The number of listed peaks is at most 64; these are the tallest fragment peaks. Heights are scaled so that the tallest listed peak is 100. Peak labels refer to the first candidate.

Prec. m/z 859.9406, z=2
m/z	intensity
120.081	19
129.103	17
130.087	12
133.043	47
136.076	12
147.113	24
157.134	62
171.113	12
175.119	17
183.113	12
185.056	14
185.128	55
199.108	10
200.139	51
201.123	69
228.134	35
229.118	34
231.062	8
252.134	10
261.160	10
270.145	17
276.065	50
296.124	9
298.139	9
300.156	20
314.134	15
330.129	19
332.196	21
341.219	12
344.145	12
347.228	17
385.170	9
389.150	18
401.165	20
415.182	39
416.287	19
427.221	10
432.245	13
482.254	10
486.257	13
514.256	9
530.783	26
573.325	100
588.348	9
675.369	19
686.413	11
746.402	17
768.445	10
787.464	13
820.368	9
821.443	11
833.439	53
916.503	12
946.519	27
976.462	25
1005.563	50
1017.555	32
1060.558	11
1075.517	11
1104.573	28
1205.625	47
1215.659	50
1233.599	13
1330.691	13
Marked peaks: 147.113: y1, 347.228: y3, 573.325: y5, 686.413: y6, 787.464: y7, 916.503: y8, 1017.555: y9, 1104.573: y10, 1205.625: y11, 185.128: b2, 300.156: b3, 415.182: b4, 514.256: b5, 129.103: y1-H2O, 130.087: y1-NH3, 157.134: a2, 486.257: a5, 296.124: internal-PES-H2O, 314.134: internal-PES, 330.129: internal-DDV, 344.145: internal-LDD, 427.221: internal-LPES
Best candidate: ALDDVTSTETLPESLK [near certain, 99%]
Mods: none; Monoisotopic mass: 1717.8622 Da; Precursor mass error: +2.6 ppm; Intensity explained: 39%; Cleavages seen: 12 of 15; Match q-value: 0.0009; Protein match: Apoptosis-linked gene 2-interacting protein X 1 (alx-1, P34552)

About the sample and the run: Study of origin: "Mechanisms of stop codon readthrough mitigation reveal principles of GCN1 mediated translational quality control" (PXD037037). Species listed for the study: Caenorhabditis elegans and Homo sapiens. Protease: trypsin. Note that the data were acquired on Q Exactive HF with HCD fragmentation.